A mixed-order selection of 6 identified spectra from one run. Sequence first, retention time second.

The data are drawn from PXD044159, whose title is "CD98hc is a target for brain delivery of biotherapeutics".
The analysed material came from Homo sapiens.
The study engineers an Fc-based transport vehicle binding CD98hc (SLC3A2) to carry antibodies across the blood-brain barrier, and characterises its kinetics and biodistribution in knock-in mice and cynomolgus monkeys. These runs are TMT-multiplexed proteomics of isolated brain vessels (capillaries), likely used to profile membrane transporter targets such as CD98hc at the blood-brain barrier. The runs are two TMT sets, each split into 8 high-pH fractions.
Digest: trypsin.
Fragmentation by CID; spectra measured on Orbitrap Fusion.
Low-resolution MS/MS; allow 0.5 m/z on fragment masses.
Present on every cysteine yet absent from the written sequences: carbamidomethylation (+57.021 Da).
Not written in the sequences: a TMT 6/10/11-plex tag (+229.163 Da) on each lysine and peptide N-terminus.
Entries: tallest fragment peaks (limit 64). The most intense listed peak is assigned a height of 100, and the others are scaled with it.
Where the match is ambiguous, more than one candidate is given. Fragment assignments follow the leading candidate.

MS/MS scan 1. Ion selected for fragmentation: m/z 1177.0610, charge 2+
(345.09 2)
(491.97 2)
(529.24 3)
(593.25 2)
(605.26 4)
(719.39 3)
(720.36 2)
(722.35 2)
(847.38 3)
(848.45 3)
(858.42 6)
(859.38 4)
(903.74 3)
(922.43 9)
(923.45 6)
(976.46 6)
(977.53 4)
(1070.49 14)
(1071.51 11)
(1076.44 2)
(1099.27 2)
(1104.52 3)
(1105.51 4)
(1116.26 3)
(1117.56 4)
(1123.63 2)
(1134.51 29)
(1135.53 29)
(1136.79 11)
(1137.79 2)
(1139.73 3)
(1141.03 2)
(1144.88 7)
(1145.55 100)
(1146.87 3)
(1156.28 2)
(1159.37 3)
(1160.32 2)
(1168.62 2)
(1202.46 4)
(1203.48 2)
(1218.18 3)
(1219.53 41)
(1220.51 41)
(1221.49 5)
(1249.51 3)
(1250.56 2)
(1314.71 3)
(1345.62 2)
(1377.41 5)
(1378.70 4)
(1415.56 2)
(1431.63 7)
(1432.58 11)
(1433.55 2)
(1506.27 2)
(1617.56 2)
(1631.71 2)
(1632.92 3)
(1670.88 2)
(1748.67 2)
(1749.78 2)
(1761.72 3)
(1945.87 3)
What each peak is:
y5 593.25
y6 722.35
y8 922.43
y10 1134.51
y11 1249.51
y16 1748.67
b1 345.09
b3 605.26
b4 719.39
b5 847.38
b6 976.46
b8 1104.52
b9 1219.53
b11 1431.63
b13 1631.71
y10-NH3 1117.56
b9-NH3 1202.46
a8 1076.44
y8 M+1 923.45
b6 M+1 977.53
b9-NH3 M+1 1203.48
y11 M+1 1250.56
y16 M+1 1749.78
ID: DFLNQEGADPDSIEM(ox)VATR (99%)
tR = 117.2 min

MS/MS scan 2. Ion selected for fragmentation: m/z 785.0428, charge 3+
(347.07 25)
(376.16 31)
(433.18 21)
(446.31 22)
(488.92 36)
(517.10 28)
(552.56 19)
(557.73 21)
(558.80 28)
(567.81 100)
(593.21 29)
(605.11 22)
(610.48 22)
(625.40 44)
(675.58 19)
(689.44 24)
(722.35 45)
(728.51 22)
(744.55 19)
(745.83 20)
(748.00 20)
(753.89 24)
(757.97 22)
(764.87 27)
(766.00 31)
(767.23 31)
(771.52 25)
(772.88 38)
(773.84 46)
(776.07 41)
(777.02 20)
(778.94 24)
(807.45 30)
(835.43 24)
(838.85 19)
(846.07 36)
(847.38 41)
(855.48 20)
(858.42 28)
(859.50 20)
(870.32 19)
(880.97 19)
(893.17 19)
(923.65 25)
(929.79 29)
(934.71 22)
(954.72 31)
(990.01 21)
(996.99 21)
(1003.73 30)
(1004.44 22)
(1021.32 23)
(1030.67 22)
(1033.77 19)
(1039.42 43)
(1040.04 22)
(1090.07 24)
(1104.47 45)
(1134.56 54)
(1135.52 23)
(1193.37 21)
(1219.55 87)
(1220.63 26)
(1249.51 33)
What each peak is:
y3 347.07
y4 446.31
y5 593.21
y6 722.35
y7 835.43
y10 1134.56
y10++ 567.81
y11 1249.51
y11++ 625.40
y13++ 689.44
y14++ 753.89
b5 847.38
b8 1104.47
b9 1219.55
b9++ 610.48
b14++ 880.97
b15++ 954.72
b17++ 1039.42
b18++ 1090.07
b13-H2O++ 807.45
b17-H2O++ 1030.67
y10 M+1 1135.52
b9 M+1 1220.63
ID: DFLNQEGADPDSIEM(ox)VATR (99%)
tR = 120.3 min

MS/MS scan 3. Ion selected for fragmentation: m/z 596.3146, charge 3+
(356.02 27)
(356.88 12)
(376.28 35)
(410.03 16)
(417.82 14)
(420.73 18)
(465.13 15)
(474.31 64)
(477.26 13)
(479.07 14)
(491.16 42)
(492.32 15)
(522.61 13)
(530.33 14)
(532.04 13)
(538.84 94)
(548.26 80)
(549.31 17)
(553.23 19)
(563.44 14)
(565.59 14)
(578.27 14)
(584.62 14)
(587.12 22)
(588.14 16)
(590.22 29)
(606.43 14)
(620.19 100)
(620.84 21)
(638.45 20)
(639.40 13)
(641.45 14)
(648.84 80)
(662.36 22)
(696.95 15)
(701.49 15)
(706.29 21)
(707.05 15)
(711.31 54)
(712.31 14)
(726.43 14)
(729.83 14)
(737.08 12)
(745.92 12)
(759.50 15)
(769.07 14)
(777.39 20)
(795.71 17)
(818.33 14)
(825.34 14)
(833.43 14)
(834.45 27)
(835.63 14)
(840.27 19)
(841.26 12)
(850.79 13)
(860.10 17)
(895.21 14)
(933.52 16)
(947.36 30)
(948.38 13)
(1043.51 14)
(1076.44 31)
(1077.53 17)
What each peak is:
y1 376.28
y2 491.16
y3 548.26
y4 711.31
y5 840.27
y6++ 477.26
b5 777.39
b6 834.45
b6++ 417.82
b7 947.36
b7++ 474.31
b8 1076.44
b8++ 538.84
b9++ 620.19
b10++ 648.84
b11++ 706.29
y2 M+1 492.32
y3 M+1 549.31
y4 M+1 712.31
b6 M+1 835.63
y5 M+1 841.26
b7 M+1 948.38
b8 M+1 1077.53
ID: AM(ox)DTLGIEYGDK (99%)
tR = 88.6 min

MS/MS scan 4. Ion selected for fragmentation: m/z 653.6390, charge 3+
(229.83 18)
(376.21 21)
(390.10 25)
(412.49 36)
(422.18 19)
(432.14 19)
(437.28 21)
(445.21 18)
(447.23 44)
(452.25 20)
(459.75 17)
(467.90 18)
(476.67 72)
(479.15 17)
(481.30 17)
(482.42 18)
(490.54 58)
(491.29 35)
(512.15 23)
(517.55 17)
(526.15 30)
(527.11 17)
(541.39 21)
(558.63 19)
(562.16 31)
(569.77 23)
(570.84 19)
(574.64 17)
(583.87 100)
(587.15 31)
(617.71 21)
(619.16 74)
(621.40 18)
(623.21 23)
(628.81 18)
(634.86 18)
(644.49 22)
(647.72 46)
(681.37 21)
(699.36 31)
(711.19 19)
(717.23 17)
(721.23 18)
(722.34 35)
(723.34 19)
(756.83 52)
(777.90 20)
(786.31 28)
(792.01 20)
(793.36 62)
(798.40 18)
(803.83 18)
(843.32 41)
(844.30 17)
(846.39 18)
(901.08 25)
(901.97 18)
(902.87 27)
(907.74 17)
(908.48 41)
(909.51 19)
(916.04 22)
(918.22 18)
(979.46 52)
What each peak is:
y1 376.21
y2 447.23
y3 562.16
y4 722.34
y5 793.36
y6 908.48
y7 979.46
y8++ 558.63
y9++ 587.15
b1 390.10
b4 786.31
b5 843.32
b5++ 422.18
b7++ 526.15
b8++ 583.87
b9++ 619.16
b10++ 699.36
b11++ 756.83
y7++ or b6++ 490.54
precursor-H2O+++ 647.72
y4 M+1 723.34
b5 M+1 844.30
y6 M+1 909.51
ID: CVCHGHADACDAK (99%)
tR = 12.7 min

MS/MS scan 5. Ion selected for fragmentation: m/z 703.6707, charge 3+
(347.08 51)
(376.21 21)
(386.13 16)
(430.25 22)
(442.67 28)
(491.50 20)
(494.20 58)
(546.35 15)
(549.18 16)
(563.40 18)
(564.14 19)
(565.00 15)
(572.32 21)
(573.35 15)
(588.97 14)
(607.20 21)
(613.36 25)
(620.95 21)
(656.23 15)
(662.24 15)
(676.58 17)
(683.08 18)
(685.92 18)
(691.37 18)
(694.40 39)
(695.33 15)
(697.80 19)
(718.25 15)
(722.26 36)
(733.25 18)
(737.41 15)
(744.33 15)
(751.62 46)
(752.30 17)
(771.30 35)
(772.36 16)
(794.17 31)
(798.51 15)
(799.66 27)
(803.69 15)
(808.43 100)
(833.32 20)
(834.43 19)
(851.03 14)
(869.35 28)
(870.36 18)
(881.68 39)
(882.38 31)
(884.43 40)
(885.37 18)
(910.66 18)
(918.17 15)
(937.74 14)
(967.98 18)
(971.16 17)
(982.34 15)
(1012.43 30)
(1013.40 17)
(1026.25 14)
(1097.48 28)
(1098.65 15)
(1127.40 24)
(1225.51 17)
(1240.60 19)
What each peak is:
y3 347.08
y4 494.20
y5 607.20
y6 722.26
y7 869.35
y8 982.34
y9 1097.48
y9++ 549.18
y10 1225.51
y10++ 613.36
b2 430.25
b4 656.23
b5 771.30
b6 884.43
b7 1012.43
b8 1127.40
b8++ 564.14
b9 1240.60
b9++ 620.95
b10++ 694.40
b11++ 751.62
b12++ 808.43
b13++ 881.68
b14++ 910.66
b15++ 967.98
precursor-H2O+++ 697.80
b5 M+1 772.36
y7 M+1 870.36
b6 M+1 885.37
b7 M+1 1013.40
y9 M+1 1098.65
ID: EAPEDIQDLM(ox)DIFGDR (99%)
tR = 158.7 min

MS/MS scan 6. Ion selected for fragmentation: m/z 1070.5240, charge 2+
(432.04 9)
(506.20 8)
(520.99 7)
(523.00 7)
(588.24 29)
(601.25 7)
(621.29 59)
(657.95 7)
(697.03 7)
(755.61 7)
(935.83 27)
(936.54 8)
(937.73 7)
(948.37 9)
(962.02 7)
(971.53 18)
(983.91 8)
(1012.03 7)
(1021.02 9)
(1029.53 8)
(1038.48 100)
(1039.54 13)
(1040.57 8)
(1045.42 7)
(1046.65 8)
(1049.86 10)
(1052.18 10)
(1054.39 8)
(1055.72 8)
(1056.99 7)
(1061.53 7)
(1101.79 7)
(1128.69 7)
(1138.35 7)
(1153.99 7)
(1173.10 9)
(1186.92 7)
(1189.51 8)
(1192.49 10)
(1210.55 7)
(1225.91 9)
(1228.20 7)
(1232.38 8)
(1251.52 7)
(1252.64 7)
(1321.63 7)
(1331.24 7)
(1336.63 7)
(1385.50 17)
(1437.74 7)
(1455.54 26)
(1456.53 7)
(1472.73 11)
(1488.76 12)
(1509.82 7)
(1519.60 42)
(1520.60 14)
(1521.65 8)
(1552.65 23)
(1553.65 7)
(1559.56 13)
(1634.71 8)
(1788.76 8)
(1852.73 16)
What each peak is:
y5 588.24
y11 1192.49
y14 1519.60
y15 1634.71
b2 506.20
b3 621.29
b6 948.37
b9 1251.52
b11 1437.74
b12 1552.65
b15 1852.73
precursor-H2O++ 1061.53
y14 M+1 1520.60
b12 M+1 1553.65
ID: LYDPTEGM(ox)VSVDGQDIR (99%)
tR = 102.2 min